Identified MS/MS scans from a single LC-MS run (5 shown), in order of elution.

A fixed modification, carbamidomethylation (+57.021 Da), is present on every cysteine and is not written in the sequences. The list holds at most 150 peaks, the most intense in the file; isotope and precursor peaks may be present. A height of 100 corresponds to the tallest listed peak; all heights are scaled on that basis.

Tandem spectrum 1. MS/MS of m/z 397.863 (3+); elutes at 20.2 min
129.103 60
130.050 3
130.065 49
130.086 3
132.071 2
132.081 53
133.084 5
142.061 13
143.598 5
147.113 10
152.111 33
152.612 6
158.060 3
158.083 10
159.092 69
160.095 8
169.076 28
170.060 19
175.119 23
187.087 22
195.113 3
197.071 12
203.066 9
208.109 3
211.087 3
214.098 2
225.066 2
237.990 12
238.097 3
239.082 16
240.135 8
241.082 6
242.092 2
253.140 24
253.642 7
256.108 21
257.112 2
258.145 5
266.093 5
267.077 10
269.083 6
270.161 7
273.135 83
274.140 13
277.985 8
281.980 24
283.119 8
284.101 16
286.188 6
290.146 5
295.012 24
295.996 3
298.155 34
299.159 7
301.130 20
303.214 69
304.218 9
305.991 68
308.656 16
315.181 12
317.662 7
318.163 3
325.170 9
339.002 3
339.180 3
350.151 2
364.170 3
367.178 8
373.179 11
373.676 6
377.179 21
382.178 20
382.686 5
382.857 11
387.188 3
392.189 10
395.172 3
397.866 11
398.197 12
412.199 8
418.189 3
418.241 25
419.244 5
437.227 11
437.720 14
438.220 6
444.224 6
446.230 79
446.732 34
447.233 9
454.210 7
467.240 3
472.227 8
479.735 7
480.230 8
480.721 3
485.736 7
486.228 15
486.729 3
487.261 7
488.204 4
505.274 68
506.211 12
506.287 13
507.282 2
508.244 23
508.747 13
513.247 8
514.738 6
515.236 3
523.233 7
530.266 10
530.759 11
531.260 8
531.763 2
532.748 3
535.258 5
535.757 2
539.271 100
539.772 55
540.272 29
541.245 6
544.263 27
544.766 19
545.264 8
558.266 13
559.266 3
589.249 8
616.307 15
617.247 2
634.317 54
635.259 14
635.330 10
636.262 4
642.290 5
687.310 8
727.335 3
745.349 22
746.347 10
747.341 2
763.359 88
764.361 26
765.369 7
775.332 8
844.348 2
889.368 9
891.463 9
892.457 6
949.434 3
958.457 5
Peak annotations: 129.10 [y1-H2O]; 130.09 [y1-NH3]; 143.60 [y2-NH3 2+]; 147.11 [y1]; 152.11 [y2 2+]; 152.61 [y2 2+ isotope]; 159.09 [imm W]; 160.10 [imm W isotope]; 203.07 [internal-SD]; 240.14 [internal-KE-H2O]; 253.14 [y4 2+]; 253.64 [y4 2+ isotope]; 258.15 [internal-KE]; 273.14 [a2]; 274.14 [a2 isotope]; 283.12 [b2-H2O]; 284.10 [b2-NH3]; 286.19 [y2-NH3]; 301.13 [b2]; 303.21 [y2]; 304.22 [y2 isotope]; 308.66 [y5-H2O 2+]; 315.18 [internal-WK]; 317.66 [y5 2+]; 318.16 [y5 2+ isotope]; 373.18 [y6-H2O 2+]; 382.18 [y6 2+]; 387.19 [internal-KEE]; 392.19 [parent-NH3 3+]; 397.87 [parent 3+]; 398.20 [parent 3+ isotope]; 412.20 [b3-NH3]; 418.24 [y3]; 419.24 [y3 isotope]; 437.23 [y7-H2O 2+]; 437.72 [y7-NH3 2+]; 438.22 [y7-NH3 2+ isotope]; 444.22 [internal-WKE]; 446.23 [y7 2+]; 446.73 [y7 2+ isotope]; 447.23 [y7 2+ 2nd isotope]; 487.26 [y4-H2O]; 505.27 [y4]; 530.27 [y8-H2O 2+]; 530.76 [y8-NH3 2+]; 531.26 [y8-NH3 2+ isotope]; 531.76 [y8-NH3 2+ 2nd isotope]; 539.27 [y8 2+]; 539.77 [y8 2+ isotope]; 540.27 [y8 2+ 2nd isotope]; 541.25 [b4-NH3]; 558.27 [b4]; 559.27 [b4 isotope]; 616.31 [y5-H2O]; 634.32 [y5]; 687.31 [b5]; 745.35 [y6-H2O]; 746.35 [y6-H2O isotope]; 763.36 [y6]; 764.36 [y6 isotope]; 765.37 [y6 2nd isotope]; 889.37 [b7]
Hits:
1. NWKEESDRK | 0.99
Formula: C50H78N16O18 | Taxon: Homo sapiens | Observed mass: 1190.567 Da

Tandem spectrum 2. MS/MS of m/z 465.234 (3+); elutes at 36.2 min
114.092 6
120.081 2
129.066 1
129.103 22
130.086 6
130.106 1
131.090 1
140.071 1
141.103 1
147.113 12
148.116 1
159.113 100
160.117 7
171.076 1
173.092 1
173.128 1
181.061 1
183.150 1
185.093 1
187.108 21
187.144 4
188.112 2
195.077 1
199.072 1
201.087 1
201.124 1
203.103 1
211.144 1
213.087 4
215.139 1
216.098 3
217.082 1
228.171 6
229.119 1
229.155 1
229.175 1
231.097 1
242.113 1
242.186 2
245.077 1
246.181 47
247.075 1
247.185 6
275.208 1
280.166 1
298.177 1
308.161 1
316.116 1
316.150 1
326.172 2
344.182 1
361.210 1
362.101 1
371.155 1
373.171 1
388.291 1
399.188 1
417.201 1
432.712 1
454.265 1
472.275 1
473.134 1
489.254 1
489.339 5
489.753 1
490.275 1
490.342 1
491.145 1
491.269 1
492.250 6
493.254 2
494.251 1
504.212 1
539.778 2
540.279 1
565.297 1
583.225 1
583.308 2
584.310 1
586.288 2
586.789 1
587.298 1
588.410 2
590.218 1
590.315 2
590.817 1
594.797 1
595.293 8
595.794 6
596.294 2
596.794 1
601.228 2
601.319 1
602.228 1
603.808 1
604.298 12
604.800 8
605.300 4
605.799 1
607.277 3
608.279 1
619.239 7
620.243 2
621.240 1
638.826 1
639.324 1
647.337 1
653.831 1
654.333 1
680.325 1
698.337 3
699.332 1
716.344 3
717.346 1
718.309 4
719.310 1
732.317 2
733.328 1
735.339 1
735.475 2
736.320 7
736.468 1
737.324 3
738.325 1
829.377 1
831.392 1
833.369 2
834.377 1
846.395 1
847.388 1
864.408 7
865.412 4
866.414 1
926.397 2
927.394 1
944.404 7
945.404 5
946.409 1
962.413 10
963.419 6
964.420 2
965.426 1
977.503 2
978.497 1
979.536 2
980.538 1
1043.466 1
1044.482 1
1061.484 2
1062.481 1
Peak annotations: 129.10 [y1-H2O]; 130.09 [y1-NH3]; 130.11 [y1-H2O isotope]; 131.09 [y1-NH3 isotope]; 147.11 [y1]; 148.12 [y1 isotope]; 159.11 [a2]; 160.12 [a2 isotope]; 187.11 [b2]; 187.14 [internal-TI-CO]; 188.11 [b2 isotope]; 201.12 [internal-VE-CO]; 203.10 [internal-ET-CO]; 213.09 [internal-ET-H2O]; 215.14 [internal-TI]; 217.08 [internal-ED-CO]; 228.17 [y2-H2O]; 229.12 [internal-VE]; 229.16 [y2-NH3]; 229.18 [y2-H2O isotope]; 231.10 [internal-ET]; 242.19 [internal-IK]; 245.08 [internal-ED]; 246.18 [y2]; 247.08 [internal-DM]; 247.19 [y2 isotope]; 316.15 [b3]; 344.18 [y3-NH3]; 361.21 [y3]; 362.10 [internal-DMN(deam)]; 373.17 [internal-KED]; 399.19 [b4-H2O]; 417.20 [b4]; 432.71 [y7 2+]; 472.28 [internal-ETIK]; 489.25 [y8 2+]; 489.75 [y8 2+ isotope]; 491.15 [internal-EDMN(deam)]; 492.25 [y4]; 493.25 [y4 isotope]; 504.21 [internal-KEDM]; 539.78 [y9 2+]; 540.28 [y9 2+ isotope]; 595.29 [y10-H2O 2+]; 595.79 [y10-H2O 2+ isotope]; 596.29 [y10-H2O 2+ 2nd isotope]; 596.79 [y10-H2O 2+ 3rd isotope]; 604.30 [y10 2+]; 604.80 [y10 2+ isotope]; 605.30 [y10 2+ 2nd isotope]; 605.80 [y10 2+ 3rd isotope]; 607.28 [y5]; 608.28 [y5 isotope]; 653.83 [y11 2+]; 654.33 [y11 2+ isotope]; 718.31 [y6-H2O]; 719.31 [y6-H2O isotope]; 736.32 [y6]; 737.32 [y6 isotope]; 738.33 [y6 2nd isotope]; 847.39 [y7-NH3]; 864.41 [y7]; 865.41 [y7 isotope]; 866.41 [y7 2nd isotope]; 977.50 [y8]
Hits:
1. SVETIKEDMN(deam)VK | 0.99
Formula: C58H100N14O23S | Taxon: Homo sapiens | Observed mass: 1392.680 Da

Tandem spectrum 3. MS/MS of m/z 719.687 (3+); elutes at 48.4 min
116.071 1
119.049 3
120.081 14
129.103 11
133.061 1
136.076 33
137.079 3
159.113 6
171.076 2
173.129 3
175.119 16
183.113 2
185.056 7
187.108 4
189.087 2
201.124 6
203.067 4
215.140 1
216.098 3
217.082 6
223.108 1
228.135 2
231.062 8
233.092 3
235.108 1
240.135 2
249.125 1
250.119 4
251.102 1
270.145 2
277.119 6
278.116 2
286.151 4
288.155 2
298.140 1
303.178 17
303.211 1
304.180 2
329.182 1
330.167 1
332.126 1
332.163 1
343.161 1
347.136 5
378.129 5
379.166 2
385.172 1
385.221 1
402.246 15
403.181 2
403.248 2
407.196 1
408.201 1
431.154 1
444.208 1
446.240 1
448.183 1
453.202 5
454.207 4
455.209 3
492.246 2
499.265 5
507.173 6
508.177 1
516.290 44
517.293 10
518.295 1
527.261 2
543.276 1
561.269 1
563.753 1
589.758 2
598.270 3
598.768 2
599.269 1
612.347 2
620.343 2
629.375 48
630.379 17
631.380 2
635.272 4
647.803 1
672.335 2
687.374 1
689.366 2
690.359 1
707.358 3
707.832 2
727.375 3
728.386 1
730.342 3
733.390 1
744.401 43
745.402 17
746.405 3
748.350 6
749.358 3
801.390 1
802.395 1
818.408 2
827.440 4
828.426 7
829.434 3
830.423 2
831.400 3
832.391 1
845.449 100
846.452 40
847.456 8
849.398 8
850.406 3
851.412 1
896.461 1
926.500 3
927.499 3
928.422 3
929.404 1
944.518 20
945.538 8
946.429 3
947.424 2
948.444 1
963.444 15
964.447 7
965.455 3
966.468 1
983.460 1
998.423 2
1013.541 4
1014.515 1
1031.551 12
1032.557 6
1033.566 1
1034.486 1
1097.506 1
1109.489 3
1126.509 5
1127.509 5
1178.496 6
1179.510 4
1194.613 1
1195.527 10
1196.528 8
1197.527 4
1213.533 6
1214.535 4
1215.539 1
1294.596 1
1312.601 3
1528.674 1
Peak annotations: 120.08 [imm F]; 136.08 [imm Y]; 137.08 [imm Y isotope]; 159.11 [internal-SV-CO]; 173.13 [internal-VT-CO]; 175.12 [y1]; 183.11 [internal-VT-H2O]; 187.11 [internal-SV]; 189.09 [internal-TD-CO]; 201.12 [internal-VT]; 203.07 [a2]; 215.14 [internal-LT]; 216.10 [internal-TN]; 217.08 [internal-TD]; 223.11 [internal-YS-CO]; 228.14 [internal-LN]; 231.06 [b2]; 233.09 [internal-YS-H2O]; 249.13 [internal-FE-CO]; 250.12 [internal-NY-CO]; 251.10 [internal-YS]; 270.15 [internal-SVT-H2O]; 277.12 [internal-FE]; 278.12 [internal-NY]; 286.15 [y2-NH3]; 288.16 [internal-SVT]; 303.18 [y2]; 304.18 [y2 isotope]; 329.18 [internal-LTN]; 330.17 [internal-TDL]; 343.16 [internal-DLN]; 378.13 [b3]; 385.22 [y3-NH3]; 402.25 [y3]; 403.18 [internal-SVTD]; 403.25 [y3 isotope]; 444.21 [internal-TDLN]; 492.25 [internal-LTNY]; 499.27 [y4-NH3]; 507.17 [b4]; 508.18 [b4 isotope]; 516.29 [y4]; 517.29 [y4 isotope]; 518.30 [internal-FEKL]; 563.75 [b9 2+]; 598.27 [b10-H2O 2+]; 598.77 [b10-H2O 2+ isotope]; 599.27 [b10-H2O 2+ 2nd isotope]; 612.35 [y5-NH3]; 629.38 [y5]; 630.38 [y5 isotope]; 631.38 [y5 2nd isotope]; 635.27 [b5]; 647.80 [b11-H2O 2+]; 727.38 [y6-NH3]; 730.34 [b6-H2O]; 744.40 [y6]; 745.40 [y6 isotope]; 746.41 [y6 2nd isotope]; 748.35 [b6]; 749.36 [b6 isotope]; 827.44 [y7-H2O]; 828.43 [y7-NH3]; 829.43 [y7-NH3 isotope]; 845.45 [y7]; 846.45 [y7 isotope]; 847.46 [y7 2nd isotope]; 849.40 [b7]; 850.41 [b7 isotope]; 851.41 [b7 2nd isotope]; 926.50 [y8-H2O]; 927.50 [y8-NH3]; 944.52 [y8]; 963.44 [b8]; 964.45 [b8 isotope]; 965.46 [b8 2nd isotope]; 983.46 [b17-NH3 2+]; 1013.54 [y9-H2O]; 1014.52 [y9-NH3]; 1031.55 [y9]; 1032.56 [y9 isotope]; 1033.57 [y9 2nd isotope]; 1109.49 [b9-NH3]; 1126.51 [b9]; 1127.51 [b9 isotope]; 1194.61 [y10]; 1195.53 [b10-H2O]; 1196.53 [b10-H2O isotope]; 1197.53 [b10-H2O 2nd isotope]; 1213.53 [b10]; 1214.54 [b10 isotope]; 1215.54 [b10 2nd isotope]; 1294.60 [b11-H2O]; 1312.60 [b11]; 1528.67 [b13]
Hits:
1. DDFEKLTNYSVTDLNVQR | 0.99
Formula: C93H145N25O34 | Taxon: Homo sapiens | Observed mass: 2156.039 Da

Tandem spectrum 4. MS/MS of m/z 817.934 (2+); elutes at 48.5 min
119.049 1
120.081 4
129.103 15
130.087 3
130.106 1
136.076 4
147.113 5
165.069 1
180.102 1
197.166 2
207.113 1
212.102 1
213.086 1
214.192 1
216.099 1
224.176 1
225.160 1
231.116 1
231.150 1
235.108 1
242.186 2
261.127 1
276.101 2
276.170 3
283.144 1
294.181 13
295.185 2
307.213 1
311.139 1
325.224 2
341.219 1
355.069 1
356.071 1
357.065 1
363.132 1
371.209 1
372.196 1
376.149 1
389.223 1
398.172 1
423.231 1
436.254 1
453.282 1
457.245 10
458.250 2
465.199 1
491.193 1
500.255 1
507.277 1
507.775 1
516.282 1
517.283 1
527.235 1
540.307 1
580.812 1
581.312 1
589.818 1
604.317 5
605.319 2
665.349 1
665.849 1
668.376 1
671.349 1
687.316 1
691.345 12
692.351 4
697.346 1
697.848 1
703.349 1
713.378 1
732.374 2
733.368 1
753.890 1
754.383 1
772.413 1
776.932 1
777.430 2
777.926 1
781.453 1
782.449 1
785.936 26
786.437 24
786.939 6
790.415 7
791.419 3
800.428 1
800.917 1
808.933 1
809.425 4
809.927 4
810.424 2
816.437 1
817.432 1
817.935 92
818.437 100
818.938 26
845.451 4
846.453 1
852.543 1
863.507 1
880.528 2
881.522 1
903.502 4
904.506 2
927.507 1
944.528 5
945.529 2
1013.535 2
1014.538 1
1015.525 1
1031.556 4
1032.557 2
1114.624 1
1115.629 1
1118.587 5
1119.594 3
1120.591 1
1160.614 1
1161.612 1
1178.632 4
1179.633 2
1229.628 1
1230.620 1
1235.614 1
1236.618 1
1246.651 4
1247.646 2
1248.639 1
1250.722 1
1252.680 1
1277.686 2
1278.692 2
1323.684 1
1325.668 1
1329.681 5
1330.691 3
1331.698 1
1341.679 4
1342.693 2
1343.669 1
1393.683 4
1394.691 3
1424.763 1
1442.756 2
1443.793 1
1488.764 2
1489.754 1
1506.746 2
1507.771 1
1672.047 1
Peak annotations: 120.08 [imm F]; 129.10 [y1-H2O]; 130.09 [y1-NH3]; 130.11 [y1-H2O isotope]; 136.08 [imm Y]; 147.11 [y1]; 207.11 [internal-SF-CO]; 214.19 [a2]; 216.10 [internal-QS]; 224.18 [b2-H2O]; 225.16 [b2-NH3]; 235.11 [internal-SF]; 242.19 [b2]; 261.13 [internal-IM(ox)]; 276.10 [internal-M(ox)Q]; 276.17 [y2-H2O]; 283.14 [internal-FY-CO]; 294.18 [y2]; 295.19 [y2 isotope]; 311.14 [internal-FY]; 325.22 [b3-CH4SO]; 341.22 [internal-QIV]; 363.13 [internal-M(ox)QS]; 371.21 [b3-H2O]; 372.20 [b3-NH3]; 389.22 [b3]; 398.17 [internal-SFY]; 423.23 [b7 2+]; 453.28 [b4-CH4SO]; 457.25 [y3]; 458.25 [y3 isotope]; 491.19 [internal-M(ox)QSQ]; 500.26 [b4-NH3]; 507.28 [b9-H2O 2+]; 507.78 [b9-H2O 2+ isotope]; 516.28 [b9 2+]; 517.28 [b4]; 580.81 [b10-H2O 2+]; 581.31 [b10-H2O 2+ isotope]; 589.82 [b10 2+]; 604.32 [b5]; 605.32 [b5 isotope]; 665.35 [y11-CH4SO 2+]; 665.85 [y11-CH4SO 2+ isotope]; 668.38 [b6-CH4SO]; 671.35 [b11 2+]; 691.35 [y5]; 692.35 [y5 isotope]; 697.35 [y11 2+]; 697.85 [y11 2+ isotope]; 732.37 [b6]; 753.89 [y12 2+]; 772.41 [y6-H2O]; 781.45 [b7-CH4SO]; 785.94 [parent-CH4SO 2+]; 786.44 [parent-CH4SO 2+ isotope]; 786.94 [parent-CH4SO 2+ 2nd isotope]; 790.42 [y6]; 791.42 [y6 isotope]; 808.93 [parent-H2O 2+]; 809.43 [parent-NH3 2+]; 809.93 [parent-NH3 2+ isotope]; 810.42 [parent-NH3 2+ 2nd isotope]; 817.94 [parent 2+]; 818.44 [parent 2+ isotope]; 818.94 [parent 2+ 2nd isotope]; 845.45 [b7]; 846.45 [b7 isotope]; 880.53 [b8-CH4SO]; 903.50 [y7]; 904.51 [y7 isotope]; 927.51 [b8-NH3]; 944.53 [b8]; 945.53 [b8 isotope]; 1013.54 [b9-H2O]; 1014.54 [b9-H2O isotope]; 1031.56 [b9]; 1032.56 [b9 isotope]; 1114.62 [b10-CH4SO]; 1115.63 [b10-CH4SO isotope]; 1118.59 [y9]; 1119.59 [y9 isotope]; 1120.59 [y9 2nd isotope]; 1160.61 [b10-H2O]; 1161.61 [b10-H2O isotope]; 1178.63 [b10]; 1179.63 [b10 isotope]; 1229.63 [y10-NH3]; 1246.65 [y10]; 1247.65 [y10 isotope]; 1248.64 [y10 2nd isotope]; 1277.69 [b11-CH4SO]; 1278.69 [b11-CH4SO isotope]; 1323.68 [b11-H2O]; 1329.68 [y11-CH4SO]; 1330.69 [y11-CH4SO isotope]; 1331.70 [y11-CH4SO 2nd isotope]; 1341.68 [b11]; 1342.69 [b11 isotope]; 1393.68 [y11]; 1394.69 [y11 isotope]; 1424.76 [b12-CH4SO]; 1488.76 [b12]; 1506.75 [y12]
Hits:
1. KIM(ox)QSQIVSFYFK | 0.99
Formula: C77H119N17O20S | Taxon: Homo sapiens | Observed mass: 1633.853 Da

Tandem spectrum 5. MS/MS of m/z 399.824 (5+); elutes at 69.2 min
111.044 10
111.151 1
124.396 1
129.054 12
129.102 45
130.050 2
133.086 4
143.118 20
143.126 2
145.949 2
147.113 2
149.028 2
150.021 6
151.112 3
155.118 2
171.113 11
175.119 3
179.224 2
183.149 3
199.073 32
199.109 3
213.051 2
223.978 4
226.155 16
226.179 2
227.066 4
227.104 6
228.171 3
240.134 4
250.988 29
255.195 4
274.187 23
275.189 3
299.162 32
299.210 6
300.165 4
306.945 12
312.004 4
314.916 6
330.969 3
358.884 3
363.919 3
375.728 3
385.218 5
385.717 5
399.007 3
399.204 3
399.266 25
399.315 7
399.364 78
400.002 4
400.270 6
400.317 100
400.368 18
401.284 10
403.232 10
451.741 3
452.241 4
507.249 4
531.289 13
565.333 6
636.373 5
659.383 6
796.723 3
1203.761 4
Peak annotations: 175.12 [y1]; 228.17 [b2]; 274.19 [y2]; 275.19 [y2 isotope]; 299.21 [b3]; 375.73 [b7 2+]; 385.22 [y3-H2O]; 403.23 [y3]; 451.74 [y7 2+]; 507.25 [y8-H2O 2+]; 531.29 [y4]; 565.33 [internal-PKPEL]; 659.38 [y5]
Hits:
1. KVAPKPELTEDQKQEVR | 0.99
Formula: C86H147N25O29 | Taxon: Homo sapiens | Observed mass: 1994.084 Da

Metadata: Source species: Homo sapiens. The sample was digested using trypsin. Peptides were fragmented with HCD.